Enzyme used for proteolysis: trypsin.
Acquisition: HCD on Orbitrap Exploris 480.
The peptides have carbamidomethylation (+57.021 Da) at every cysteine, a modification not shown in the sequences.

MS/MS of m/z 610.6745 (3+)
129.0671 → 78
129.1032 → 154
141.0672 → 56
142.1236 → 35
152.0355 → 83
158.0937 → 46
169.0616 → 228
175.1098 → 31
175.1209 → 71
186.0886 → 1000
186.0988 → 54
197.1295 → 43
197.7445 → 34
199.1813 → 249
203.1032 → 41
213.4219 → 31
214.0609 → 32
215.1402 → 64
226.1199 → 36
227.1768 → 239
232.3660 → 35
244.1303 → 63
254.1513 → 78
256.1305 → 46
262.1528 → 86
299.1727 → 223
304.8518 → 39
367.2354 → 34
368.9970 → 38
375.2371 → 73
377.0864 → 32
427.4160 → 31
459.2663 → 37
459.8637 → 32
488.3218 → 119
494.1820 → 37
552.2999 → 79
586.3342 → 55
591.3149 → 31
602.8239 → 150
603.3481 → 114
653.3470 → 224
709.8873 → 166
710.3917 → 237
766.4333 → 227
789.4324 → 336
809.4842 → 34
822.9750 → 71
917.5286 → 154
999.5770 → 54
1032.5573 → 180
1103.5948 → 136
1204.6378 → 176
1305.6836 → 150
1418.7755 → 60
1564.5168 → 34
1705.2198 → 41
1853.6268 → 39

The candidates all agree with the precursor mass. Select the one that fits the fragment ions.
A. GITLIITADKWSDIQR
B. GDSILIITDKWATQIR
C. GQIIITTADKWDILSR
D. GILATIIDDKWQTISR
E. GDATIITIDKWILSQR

Best fit: C

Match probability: 0.99
Assigned peaks:
a2	158.0937
b2-NH3	169.0616
TT-CO internal	175.1098
y1	175.1209
b2	186.0886
IT-H2O internal	197.1295
II-CO internal	199.1813
TT internal	203.1032
IT internal	215.1402
II internal	227.1768
DK internal	244.1303
y2	262.1528
b3	299.1727
y3	375.2371
y7++	459.2663
y4	488.3218
y9++	552.2999
y10++	602.8239
y5	603.3481
y11++	653.3470
y12++	709.8873
y12++ iso1	710.3917
y13++	766.4333
y6	789.4324
y14++	822.9750
y7	917.5286
y8	1032.5573
y9	1103.5948
y10	1204.6378
y11	1305.6836
y12	1418.7755